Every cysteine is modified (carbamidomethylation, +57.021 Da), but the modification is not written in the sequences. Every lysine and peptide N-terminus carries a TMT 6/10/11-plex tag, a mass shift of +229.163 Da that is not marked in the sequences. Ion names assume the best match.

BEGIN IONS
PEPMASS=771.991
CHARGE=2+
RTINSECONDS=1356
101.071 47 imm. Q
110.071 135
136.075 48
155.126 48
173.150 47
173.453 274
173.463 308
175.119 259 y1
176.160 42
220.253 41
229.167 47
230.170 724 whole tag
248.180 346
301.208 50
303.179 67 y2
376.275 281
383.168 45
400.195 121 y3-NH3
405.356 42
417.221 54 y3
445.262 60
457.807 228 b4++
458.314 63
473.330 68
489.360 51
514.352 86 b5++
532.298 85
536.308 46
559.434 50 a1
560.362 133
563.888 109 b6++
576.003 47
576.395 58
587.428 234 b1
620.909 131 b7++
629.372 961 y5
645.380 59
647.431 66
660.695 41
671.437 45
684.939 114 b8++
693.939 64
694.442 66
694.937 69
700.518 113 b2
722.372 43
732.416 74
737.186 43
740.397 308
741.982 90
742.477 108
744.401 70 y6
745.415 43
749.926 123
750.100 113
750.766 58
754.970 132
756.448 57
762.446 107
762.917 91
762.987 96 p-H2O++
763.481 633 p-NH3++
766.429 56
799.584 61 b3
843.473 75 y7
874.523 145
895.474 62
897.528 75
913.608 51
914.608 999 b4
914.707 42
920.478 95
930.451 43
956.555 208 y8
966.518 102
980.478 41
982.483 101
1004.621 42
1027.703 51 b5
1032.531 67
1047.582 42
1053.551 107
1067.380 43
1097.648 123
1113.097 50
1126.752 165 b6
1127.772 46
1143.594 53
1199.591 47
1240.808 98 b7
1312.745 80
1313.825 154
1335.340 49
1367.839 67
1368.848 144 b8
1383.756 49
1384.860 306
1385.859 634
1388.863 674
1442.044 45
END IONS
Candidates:
  KLVDLVNQR	99%
PTMs: only the fixed ones; Formula: C63[13C]8H125N17[15N]2O18; Cleavages seen: 8 of 8; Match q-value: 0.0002; From protein: [F-actin]-monooxygenase MICAL1 (MICAL1, Q8TDZ2); Organism: Homo sapiens; Neutral mass: 1541.967 Da; Order not shown by the fragments: none

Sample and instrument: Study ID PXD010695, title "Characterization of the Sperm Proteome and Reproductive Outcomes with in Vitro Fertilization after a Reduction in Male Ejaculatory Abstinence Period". Source species: Homo sapiens. The sample: material: sperm from semen; clinical group: normal. The protease here was trypsin. Data were collected with HCD fragmentation on Orbitrap Fusion.